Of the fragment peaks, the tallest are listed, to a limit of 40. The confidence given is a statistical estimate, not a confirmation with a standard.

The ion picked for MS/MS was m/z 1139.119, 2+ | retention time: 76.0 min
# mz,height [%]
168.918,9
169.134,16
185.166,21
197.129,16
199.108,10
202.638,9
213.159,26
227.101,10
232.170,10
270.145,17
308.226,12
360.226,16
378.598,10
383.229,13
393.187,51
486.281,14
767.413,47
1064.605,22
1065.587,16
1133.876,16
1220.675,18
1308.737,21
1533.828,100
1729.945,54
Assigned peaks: y15 1533.83; y17 1729.95; y15++ 767.41; b2 213.16; y10 1064.61; a2 185.17; y12 1220.68; int(PV-CO) 169.13; b3 360.23; int(PV) 197.13; int(PE) 227.10; int(TP) 199.11
Candidate peptides:
- VLFSTPVPESGVAEFLTTLAAK: 90%
Mods: none
Elemental formula: C106H169N23O32
Explained intensity: 64%
Bonds covered: 6 of 21
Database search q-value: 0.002
Source protein: MoaB/Mog domain-containing protein (FUG_LOCUS350217, A0A4E9DZT5)

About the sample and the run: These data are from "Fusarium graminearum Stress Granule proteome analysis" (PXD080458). The sample analysed here came from Fusarium graminearum. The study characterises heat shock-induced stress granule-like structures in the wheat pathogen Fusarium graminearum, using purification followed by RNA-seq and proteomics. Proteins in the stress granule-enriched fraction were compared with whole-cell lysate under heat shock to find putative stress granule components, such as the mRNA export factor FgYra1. The sample: extract: stress granule-enriched fraction. Digest: trypsin. These spectra were measured on Q Exactive.